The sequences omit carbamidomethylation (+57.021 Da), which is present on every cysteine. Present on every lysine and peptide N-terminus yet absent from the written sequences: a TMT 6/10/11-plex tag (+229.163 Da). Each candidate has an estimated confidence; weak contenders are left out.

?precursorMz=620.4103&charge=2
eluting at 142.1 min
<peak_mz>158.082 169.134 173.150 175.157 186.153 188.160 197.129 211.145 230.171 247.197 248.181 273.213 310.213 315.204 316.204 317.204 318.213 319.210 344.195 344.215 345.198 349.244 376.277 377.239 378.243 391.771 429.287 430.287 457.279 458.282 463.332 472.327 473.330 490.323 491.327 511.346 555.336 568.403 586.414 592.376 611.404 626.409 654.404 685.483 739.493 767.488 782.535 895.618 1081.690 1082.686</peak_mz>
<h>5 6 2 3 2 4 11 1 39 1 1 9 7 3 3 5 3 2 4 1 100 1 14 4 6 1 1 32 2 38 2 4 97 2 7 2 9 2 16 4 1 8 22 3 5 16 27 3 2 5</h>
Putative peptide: DIPVLPK (confidence 99%)
Chemical formula: C53[13C]8H104N10[15N]2O14; Theoretical neutral mass: 1238.8004 Da; Share of listed intensity explained: 84%; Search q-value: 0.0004; Measured neutral mass: 1238.806 Da; Order not fixed by the main ion series: none
What each peak is:
345.198: b(1)
473.330: y(2)
230.171: whole tag
458.282: b(2)
430.287: a(2)
782.535: y(5)
654.404: b(4)
586.414: y(3)
767.488: b(5)
376.277: y(1)
197.129: internal PV
555.336: b(3)
626.409: a(4)
310.213: internal IPV
169.134: internal PV-CO
739.493: a(5)
317.204: a(1)
895.618: y(6)
685.483: y(4)
568.403: y(3)-H2O
611.404: precursor-H2O(2+)
211.145: internal IP
391.771: y(5)(2+)

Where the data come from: The protease here was trypsin. Run on Q Exactive HF.